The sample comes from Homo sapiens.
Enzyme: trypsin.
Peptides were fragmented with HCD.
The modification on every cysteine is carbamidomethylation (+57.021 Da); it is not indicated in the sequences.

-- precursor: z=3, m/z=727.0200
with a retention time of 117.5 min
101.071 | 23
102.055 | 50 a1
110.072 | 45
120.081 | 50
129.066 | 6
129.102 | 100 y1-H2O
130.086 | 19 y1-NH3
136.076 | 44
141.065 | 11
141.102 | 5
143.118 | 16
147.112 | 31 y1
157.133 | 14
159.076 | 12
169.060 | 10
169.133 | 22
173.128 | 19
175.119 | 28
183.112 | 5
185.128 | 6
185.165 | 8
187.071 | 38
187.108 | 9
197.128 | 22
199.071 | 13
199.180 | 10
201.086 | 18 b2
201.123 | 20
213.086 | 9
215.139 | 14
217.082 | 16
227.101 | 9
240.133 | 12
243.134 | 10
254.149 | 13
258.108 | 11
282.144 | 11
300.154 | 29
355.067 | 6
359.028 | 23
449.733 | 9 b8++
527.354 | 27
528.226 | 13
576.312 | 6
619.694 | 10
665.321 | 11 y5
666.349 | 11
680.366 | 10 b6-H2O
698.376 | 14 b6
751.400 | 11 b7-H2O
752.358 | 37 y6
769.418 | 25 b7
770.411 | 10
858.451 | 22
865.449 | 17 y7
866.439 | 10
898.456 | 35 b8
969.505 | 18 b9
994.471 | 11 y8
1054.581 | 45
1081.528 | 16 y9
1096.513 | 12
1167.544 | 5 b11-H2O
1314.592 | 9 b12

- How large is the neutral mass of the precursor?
  Evaluating 3 × (m/z − 1.00728) gives 2178.038 Da.

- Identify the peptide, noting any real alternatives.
  EADRLLAEAESELSCTKEK
Confidence: 0.99

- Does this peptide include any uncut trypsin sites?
  2: after R4 and K17.

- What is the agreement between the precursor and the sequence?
  Error -4.2 ppm vs. calculated m/z 727.0231.

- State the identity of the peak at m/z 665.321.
  m/z 665.321 represents y5, namely the last 5 residues (CTKEK), charge 1+.